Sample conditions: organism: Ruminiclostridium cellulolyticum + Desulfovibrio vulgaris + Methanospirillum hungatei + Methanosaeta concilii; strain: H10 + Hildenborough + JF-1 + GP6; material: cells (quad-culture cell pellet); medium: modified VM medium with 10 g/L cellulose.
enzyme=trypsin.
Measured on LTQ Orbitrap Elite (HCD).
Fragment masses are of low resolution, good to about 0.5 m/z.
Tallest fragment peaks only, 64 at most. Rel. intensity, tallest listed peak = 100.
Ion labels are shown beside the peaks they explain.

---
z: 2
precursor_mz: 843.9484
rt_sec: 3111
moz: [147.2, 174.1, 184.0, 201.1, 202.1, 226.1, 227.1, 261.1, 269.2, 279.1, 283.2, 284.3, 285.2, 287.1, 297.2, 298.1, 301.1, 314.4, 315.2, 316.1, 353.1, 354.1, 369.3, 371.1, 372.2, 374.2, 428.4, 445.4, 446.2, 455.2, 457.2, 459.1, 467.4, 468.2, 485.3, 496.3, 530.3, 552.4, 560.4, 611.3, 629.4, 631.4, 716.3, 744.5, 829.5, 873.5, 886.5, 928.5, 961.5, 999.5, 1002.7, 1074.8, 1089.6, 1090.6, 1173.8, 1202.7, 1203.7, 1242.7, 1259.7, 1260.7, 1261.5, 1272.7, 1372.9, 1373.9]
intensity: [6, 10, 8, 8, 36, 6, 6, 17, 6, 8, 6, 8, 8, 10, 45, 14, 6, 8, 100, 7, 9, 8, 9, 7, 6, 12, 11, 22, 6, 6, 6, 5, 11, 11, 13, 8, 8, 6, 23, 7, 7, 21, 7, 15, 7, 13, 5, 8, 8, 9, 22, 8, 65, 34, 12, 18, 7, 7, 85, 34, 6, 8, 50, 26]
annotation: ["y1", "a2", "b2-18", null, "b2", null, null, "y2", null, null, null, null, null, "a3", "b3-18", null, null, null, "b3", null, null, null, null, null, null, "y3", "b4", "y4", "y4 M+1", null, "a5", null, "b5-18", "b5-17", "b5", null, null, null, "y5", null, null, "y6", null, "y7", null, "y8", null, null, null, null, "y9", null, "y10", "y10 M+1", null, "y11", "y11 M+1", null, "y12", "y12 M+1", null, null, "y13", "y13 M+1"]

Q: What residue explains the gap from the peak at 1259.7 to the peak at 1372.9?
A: Difference 113.2, in line with leucine or isoleucine (L/I) (residue mass 113.1).

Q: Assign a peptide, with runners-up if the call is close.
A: NSIIGISEELADALNK
Assignment confidence: 99%